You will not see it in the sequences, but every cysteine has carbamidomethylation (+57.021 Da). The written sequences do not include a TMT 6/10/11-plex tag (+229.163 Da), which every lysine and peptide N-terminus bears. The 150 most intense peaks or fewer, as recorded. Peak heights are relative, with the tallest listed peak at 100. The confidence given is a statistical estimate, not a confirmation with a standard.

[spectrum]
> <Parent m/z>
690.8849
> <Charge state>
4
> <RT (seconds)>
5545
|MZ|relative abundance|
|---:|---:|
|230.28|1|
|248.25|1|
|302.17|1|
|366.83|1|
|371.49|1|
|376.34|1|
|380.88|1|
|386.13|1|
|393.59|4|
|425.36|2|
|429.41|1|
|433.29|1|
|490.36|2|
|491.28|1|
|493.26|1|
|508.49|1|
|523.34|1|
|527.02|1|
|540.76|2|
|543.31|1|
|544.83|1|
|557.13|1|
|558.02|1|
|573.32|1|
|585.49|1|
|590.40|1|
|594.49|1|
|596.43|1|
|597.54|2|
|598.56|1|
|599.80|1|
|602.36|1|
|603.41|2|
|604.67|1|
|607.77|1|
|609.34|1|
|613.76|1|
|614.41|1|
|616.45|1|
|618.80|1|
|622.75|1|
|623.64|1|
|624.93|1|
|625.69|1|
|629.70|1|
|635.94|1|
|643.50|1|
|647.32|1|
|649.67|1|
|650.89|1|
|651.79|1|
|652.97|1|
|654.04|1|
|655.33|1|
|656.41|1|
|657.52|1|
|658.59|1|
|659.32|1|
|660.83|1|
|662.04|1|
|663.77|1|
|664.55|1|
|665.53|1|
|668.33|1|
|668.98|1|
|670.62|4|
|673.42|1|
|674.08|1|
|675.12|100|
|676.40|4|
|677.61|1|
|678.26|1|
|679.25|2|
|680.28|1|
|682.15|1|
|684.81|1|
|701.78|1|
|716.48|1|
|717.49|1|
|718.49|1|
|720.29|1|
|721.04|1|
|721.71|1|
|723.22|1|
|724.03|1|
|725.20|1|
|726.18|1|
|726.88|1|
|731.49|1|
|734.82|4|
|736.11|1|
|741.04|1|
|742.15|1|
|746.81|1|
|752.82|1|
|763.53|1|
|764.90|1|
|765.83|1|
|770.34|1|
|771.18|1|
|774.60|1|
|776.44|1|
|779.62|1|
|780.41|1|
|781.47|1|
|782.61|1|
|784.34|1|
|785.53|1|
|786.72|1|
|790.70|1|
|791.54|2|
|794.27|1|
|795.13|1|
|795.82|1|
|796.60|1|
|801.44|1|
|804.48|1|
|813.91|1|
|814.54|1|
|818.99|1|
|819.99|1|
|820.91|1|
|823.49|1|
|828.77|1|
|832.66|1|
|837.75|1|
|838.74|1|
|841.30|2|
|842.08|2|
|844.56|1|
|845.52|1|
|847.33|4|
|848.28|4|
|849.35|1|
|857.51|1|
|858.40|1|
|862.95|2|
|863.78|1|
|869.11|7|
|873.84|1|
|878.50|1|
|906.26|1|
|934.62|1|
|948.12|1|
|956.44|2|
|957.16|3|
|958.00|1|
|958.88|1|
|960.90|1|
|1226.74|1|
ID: M[Oxidation]KDTETEEEIKEAFK
Confidence in the match: 0.90
Chemical formula: C110[13C]16H206N22[15N]4O39S
Mass error: +1.1 ppm
Bonds covered: 2 of 14
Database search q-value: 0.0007
From protein: Calmodulin-related protein (PAPYR_3630, A0ABQ8UM40)
Residues: 1466-1480
Protein's organism: Paratrimastix pyriformis
Measured neutral mass: 2759.510 Da
Assigned peaks: y13^3 (676.40); y12^2 (956.44); b3^2 (425.36)

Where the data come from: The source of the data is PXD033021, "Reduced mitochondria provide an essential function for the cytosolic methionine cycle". The biological material was derived from Paratrimastix pyriformis. The sample: material: cells; tmt channels: differential centrifugation subcellular fractions (LOPIT). Proteins were subjected to digestion with trypsin. Acquired on Orbitrap Fusion with CID. Expect fragment mass errors of up to 0.5 m/z.